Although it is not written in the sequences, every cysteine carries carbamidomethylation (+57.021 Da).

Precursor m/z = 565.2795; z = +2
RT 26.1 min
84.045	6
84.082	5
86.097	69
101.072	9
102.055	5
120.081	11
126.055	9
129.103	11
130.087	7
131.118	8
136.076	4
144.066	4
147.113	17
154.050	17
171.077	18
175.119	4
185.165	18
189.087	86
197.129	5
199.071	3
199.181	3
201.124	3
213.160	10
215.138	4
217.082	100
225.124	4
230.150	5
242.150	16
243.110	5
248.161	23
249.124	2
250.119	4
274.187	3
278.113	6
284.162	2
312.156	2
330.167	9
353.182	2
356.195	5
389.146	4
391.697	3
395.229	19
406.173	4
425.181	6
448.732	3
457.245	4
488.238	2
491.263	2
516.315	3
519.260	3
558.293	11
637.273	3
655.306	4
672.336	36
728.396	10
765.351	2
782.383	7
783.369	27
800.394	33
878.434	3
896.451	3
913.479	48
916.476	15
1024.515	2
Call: SELQNYFTK (0.99)
Explained intensity: 80% | Bonds covered: 7 of 8 | Protein's organism: Homo sapiens | Observed mass: 1128.544 Da
Peak identities: 217.082 = b2, 189.087 = a2, 86.097 = immonium L/I, 913.479 = y7, 672.336 = y5, 800.394 = y6, 783.369 = y6-NH3, 248.161 = y2, 395.229 = y3, 147.113 = y1, 242.150 = internal LQ, 129.103 = y1-H2O, 120.081 = immonium F, 558.293 = y4, 101.072 = immonium Q, 330.167 = b3, 130.087 = y1-NH3, 782.383 = y6-H2O, 425.181 = internal NYF, 278.113 = internal NY, 84.045 = immonium E-H2O, 356.195 = internal LQN, 84.082 = immonium K-NH3, 243.110 = internal QN, 102.055 = immonium E, 230.150 = y2-H2O, 136.076 = immonium Y, 457.245 = y7^2+, 406.173 = internal QNY, 655.306 = y5-NH3, 250.119 = internal NY-CO, 519.260 = internal LQNY, 391.697 = y6-H2O^2+, 199.071 = b2-H2O, 896.451 = y7-NH3, 448.732 = y7-NH3^2+, 312.156 = b3-H2O, 1024.515 = y8-H2O, 249.124 = internal FT

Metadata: Source organism: Homo sapiens. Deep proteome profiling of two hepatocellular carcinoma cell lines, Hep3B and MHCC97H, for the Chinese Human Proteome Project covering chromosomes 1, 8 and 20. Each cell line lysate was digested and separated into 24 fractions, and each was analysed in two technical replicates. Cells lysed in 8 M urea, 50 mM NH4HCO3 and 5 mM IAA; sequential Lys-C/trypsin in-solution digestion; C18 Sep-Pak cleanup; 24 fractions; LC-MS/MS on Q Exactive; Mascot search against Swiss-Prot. Conditions of this sample: run type: fraction series; strain: Hep3B; material: cells; health: hepatocellular carcinoma; method: Q Exactive, data-dependent LC-MS/MS; fraction: fraction 4. Method used for fragmentation: HCD.